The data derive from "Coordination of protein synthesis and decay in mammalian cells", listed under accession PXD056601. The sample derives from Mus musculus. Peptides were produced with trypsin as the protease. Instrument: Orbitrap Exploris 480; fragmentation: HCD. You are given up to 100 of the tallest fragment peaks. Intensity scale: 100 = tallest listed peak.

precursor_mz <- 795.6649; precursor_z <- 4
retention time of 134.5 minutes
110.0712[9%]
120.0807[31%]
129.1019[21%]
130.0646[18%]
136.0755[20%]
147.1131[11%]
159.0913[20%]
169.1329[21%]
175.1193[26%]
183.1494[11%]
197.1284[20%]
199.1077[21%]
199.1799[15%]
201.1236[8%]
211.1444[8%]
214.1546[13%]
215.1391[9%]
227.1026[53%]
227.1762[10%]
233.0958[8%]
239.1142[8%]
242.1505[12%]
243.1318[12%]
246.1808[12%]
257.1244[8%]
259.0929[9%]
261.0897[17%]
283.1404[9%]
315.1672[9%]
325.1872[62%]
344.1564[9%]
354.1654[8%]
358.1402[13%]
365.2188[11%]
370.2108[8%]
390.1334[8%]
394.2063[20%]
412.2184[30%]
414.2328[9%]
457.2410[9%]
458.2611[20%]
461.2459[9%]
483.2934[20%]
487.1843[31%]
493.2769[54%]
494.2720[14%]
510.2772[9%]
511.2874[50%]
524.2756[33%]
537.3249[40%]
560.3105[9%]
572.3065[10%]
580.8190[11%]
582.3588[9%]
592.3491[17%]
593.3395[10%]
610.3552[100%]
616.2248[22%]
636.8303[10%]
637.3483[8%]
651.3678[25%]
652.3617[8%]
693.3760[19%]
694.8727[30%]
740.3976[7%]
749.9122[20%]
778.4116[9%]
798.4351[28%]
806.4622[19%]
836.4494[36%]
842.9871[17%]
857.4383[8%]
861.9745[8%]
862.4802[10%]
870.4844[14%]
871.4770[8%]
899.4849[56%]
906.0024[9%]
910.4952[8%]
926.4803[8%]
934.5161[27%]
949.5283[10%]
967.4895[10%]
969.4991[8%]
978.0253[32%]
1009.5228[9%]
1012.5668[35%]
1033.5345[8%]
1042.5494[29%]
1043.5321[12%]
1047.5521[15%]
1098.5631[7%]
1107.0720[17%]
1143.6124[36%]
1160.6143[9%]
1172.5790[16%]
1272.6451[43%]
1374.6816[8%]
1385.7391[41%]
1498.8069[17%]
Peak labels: y1 (175.1193), y4 (537.3249), y5 (651.3678), y6 (798.4351), y7 (899.4849), y8 (1012.5668), y9 (1143.6124), y9++ (572.3065), y10 (1272.6451), y10++ (636.8303), y11 (1385.7391), y11++ (693.3760), y12 (1498.8069), y12++ (749.9122), y13++ (806.4622), y14++ (870.4844), y15++ (906.0024), y16++ (934.5161), y17++ (978.0253), y17+++ (652.3617), y18++ (1042.5494), y19++ (1107.0720), b2 (197.1284), b3 (325.1872), b4 (412.2184), b5 (511.2874), b6 (610.3552), b8 (836.4494), b9 (967.4895), y14-NH3++ (861.9745), y19-NH3++ (1098.5631), b4-H2O (394.2063), b5-H2O (493.2769), b6-H2O (592.3491), a2 (169.1329), a5 (483.2934), a6 (582.3588), int(PE-CO) (199.1077), int(LL-CO) (199.1799), int(QL-CO) (214.1546), int(LT) (215.1391), int(PE) (227.1026), int(LL) (227.1762), int(EM-CO) (233.0958), int(QL) (242.1505), int(LE) (243.1318), int(GAQ) (257.1244), int(EE) (259.0929), int(EM) (261.0897), int(VQS) (315.1672), int(SGAQ) (344.1564), int(PEM) (358.1402), int(GAQL) (370.2108), int(EME) (390.1334), int(VQSV) (414.2328), int(PEME) (487.1843), int(PEMEE) (616.2248), H immonium (110.0712), F immonium (120.0807), y14-NH3++ isotope (862.4802)
Call: PVQSVVPEMEESGAQLLLEMLTFNPHKR
Reliability: 99%
Calculated mass: 3178.6155 Da; Explained intensity: 74%; Bond coverage: 23 of 27; Protein's organism: Mus musculus; Neutral mass: 3178.630 Da; Stretches of unproven order: P1-V2, P7-E8, P25-K27